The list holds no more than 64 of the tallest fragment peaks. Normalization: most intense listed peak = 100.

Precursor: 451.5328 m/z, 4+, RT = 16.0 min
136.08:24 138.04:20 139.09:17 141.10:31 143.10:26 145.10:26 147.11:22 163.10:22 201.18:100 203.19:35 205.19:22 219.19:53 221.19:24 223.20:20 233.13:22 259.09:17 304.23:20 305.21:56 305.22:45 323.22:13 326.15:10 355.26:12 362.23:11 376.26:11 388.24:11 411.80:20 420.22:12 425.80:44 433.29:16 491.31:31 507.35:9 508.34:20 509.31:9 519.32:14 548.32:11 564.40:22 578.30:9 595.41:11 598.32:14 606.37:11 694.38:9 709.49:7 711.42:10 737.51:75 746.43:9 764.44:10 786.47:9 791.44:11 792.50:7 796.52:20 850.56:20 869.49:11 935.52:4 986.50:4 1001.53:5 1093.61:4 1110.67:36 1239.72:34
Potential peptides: {"(+304.21)-K(+304.21)LMEEIK(+304.21)": "near certain"}
Modified residues: an iTRAQ 8-plex tag on the N-terminus, an iTRAQ 8-plex tag on K1 and an iTRAQ 8-plex tag on K7
Chemical formula: C60[13C]21H143N18[15N]3O21S
Precursor error: -4.6 ppm
Matched intensity: 28%
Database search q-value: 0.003
Measured neutral mass: 1802.102 Da
Fragment assignments:
y2 564.40
b1 737.51
b2 850.56
b2²⁺ 425.80
b3²⁺ 491.31
b4 1110.67
b5 1239.72
y5-H2O 935.52
b4-NH3 1093.61
a1 709.49
whole tag 305.21

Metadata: Sample organism: Arachis hypogaea. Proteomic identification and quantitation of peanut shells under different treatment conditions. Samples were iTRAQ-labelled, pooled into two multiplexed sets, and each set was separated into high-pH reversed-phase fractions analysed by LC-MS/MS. Conditions of this sample: run type: fraction series; material: shell; extract: high-pH reversed-phase peptide fraction; itraq channels: mixed treatment conditions. The sample was digested using trypsin. The instrument used was TripleTOF 5600.